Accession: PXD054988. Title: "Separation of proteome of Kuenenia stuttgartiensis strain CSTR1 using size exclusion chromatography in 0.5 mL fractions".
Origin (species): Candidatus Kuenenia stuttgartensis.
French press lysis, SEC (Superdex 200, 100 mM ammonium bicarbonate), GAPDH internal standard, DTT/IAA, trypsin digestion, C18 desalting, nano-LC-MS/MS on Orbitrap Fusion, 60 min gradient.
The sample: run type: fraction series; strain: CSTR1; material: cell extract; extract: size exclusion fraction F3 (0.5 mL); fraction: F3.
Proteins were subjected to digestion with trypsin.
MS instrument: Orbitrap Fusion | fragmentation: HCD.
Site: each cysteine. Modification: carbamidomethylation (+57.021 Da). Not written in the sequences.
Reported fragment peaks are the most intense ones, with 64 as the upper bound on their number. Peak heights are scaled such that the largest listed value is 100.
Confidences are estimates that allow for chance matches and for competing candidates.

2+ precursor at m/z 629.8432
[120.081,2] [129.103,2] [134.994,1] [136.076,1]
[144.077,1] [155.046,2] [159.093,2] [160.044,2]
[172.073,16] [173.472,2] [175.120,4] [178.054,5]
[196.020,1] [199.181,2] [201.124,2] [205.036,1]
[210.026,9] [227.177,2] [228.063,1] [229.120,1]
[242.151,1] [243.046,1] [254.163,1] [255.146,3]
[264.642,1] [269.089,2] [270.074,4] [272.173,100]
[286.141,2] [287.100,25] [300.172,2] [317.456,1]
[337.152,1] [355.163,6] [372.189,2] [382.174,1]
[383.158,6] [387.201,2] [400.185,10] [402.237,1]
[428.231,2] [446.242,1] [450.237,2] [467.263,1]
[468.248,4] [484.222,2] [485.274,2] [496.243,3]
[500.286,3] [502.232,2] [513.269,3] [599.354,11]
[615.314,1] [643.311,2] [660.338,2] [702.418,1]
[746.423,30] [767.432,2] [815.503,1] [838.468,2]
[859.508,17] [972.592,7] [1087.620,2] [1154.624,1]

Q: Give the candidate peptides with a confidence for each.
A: NGDLLFVIDPR (99%)

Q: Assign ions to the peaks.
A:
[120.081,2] [immonium F] [129.103,2] [unassigned] [134.994,1] [unassigned] [136.076,1] [unassigned]
[144.077,1] [a_2] [155.046,2] [b_2-NH3] [159.093,2] [unassigned] [160.044,2] [unassigned]
[172.073,16] [b_2] [173.472,2] [unassigned] [175.120,4] [y_1] [178.054,5] [unassigned]
[196.020,1] [unassigned] [199.181,2] [internal LL-CO] [201.124,2] [internal DL-CO] [205.036,1] [unassigned]
[210.026,9] [unassigned] [227.177,2] [internal LL] [228.063,1] [unassigned] [229.120,1] [internal DL]
[242.151,1] [unassigned] [243.046,1] [unassigned] [254.163,1] [y_2-H2O] [255.146,3] [y_2-NH3]
[264.642,1] [unassigned] [269.089,2] [b_3-H2O] [270.074,4] [b_3-NH3] [272.173,100] [y_2]
[286.141,2] [internal GDL] [287.100,25] [b_3] [300.172,2] [unassigned] [317.456,1] [unassigned]
[337.152,1] [unassigned] [355.163,6] [unassigned] [372.189,2] [a_4] [382.174,1] [b_4-H2O]
[383.158,6] [b_4-NH3] [387.201,2] [y_3] [400.185,10] [b_4] [402.237,1] [unassigned]
[428.231,2] [unassigned] [446.242,1] [unassigned] [450.237,2] [unassigned] [467.263,1] [unassigned]
[468.248,4] [unassigned] [484.222,2] [unassigned] [485.274,2] [a_5] [496.243,3] [b_5-NH3]
[500.286,3] [y_4] [502.232,2] [unassigned] [513.269,3] [b_5] [599.354,11] [y_5]
[615.314,1] [unassigned] [643.311,2] [b_6-NH3] [660.338,2] [b_6] [702.418,1] [unassigned]
[746.423,30] [y_6] [767.432,2] [unassigned] [815.503,1] [unassigned] [838.468,2] [unassigned]
[859.508,17] [y_7] [972.592,7] [y_8] [1087.620,2] [y_9] [1154.624,1] [unassigned]

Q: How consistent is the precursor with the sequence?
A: With a calculated m/z of 629.8431, the error comes to +0.1 ppm.

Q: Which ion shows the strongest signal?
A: Peak m/z 272.173 -> y_2: the last 2 residues (PR), charge 1+.

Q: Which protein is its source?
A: RND multidrug efflux membrane fusion protein MexE-like protein (MexE, Q1PZQ8, Kuenenia stuttgartiensis), residues 96 to 106.

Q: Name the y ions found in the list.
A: y1, y2, y3, y4, y5, y6, y7, y8 and y9.